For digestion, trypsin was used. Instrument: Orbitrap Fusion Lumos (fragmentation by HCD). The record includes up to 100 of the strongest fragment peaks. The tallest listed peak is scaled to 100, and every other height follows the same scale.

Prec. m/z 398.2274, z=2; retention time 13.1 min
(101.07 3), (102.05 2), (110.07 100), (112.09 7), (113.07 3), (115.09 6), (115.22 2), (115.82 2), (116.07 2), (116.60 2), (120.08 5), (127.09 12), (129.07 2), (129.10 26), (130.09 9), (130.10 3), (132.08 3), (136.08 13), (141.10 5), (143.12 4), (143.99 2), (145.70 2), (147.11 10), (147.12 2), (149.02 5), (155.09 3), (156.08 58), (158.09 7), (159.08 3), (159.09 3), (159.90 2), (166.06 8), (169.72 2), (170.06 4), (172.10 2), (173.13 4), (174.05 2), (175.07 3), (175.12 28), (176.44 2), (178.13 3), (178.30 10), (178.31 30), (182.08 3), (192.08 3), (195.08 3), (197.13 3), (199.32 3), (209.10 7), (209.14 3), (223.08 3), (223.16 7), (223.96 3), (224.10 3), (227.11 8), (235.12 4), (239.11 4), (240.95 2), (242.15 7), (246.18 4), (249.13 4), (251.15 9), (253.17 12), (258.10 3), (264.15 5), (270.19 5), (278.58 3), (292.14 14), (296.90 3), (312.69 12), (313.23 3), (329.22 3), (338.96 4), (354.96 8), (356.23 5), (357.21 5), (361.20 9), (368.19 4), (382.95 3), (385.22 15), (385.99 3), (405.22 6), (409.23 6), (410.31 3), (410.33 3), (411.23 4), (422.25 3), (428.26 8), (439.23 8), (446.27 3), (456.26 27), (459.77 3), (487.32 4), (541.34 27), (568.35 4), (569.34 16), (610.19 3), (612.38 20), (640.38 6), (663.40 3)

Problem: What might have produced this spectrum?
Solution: IRDAIAH
Conf.: 0.90
Runners-up: none in contention

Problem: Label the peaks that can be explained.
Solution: 110.07 = immonium H; 156.08 = y1; 456.26 = b4; 541.34 = a5; 612.38 = a6; 569.34 = b5; 385.22 = b3; 253.17 = b2-NH3; 428.26 = a4; 227.11 = y2; 439.23 = b4-NH3; 112.09 = immonium R-NH3; 209.10 = y2-H2O; 640.38 = b6; 270.19 = b2; 368.19 = b3-NH3; 411.23 = y4

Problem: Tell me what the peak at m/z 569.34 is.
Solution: The peak at m/z 569.34 is b5: the first 5 residues (IRDAI), charge 1+.

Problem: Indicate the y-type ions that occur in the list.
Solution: y1, y2 and y4.

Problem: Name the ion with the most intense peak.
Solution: The m/z 110.07 peak is immonium H, meaning the immonium ion of histidine.

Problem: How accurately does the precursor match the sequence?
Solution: The calculated value is m/z 398.2272, and the resulting error is +0.5 ppm.